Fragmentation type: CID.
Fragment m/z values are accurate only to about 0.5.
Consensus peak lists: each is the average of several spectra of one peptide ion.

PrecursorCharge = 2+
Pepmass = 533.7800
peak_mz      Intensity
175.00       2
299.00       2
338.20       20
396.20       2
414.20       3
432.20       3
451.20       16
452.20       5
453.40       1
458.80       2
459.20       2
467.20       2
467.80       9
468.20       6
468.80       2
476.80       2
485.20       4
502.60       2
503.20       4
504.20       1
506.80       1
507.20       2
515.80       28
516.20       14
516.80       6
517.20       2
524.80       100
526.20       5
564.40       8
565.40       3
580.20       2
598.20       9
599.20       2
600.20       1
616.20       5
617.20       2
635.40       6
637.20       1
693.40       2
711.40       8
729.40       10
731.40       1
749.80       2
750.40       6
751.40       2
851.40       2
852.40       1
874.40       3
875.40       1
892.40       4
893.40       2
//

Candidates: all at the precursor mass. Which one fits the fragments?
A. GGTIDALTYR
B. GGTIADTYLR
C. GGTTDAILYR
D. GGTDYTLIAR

GGTTDAILYR, labeled C.

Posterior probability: 0.99
Interpreted peaks: 338.20 (y2) | 414.20 (b5-18) | 432.20 (b5) | 451.20 (y3) | 452.20 (y3 isotope) | 467.80 (y8-18^2+) | 476.80 (y8^2+) | 485.20 (b6-18) | 503.20 (b6) | 504.20 (b6 isotope) | 524.80 (p-18^2+) | 564.40 (y4) | 565.40 (y4 isotope) | 598.20 (b7-18) | 599.20 (b7-18 isotope) | 616.20 (b7) | 617.20 (b7 isotope) | 635.40 (y5) | 711.40 (b8-18) | 729.40 (b8) | 750.40 (y6) | 751.40 (y6 isotope) | 851.40 (y7) | 852.40 (y7 isotope) | 874.40 (b9-18) | 875.40 (b9-18 isotope) | 892.40 (b9) | 893.40 (b9 isotope)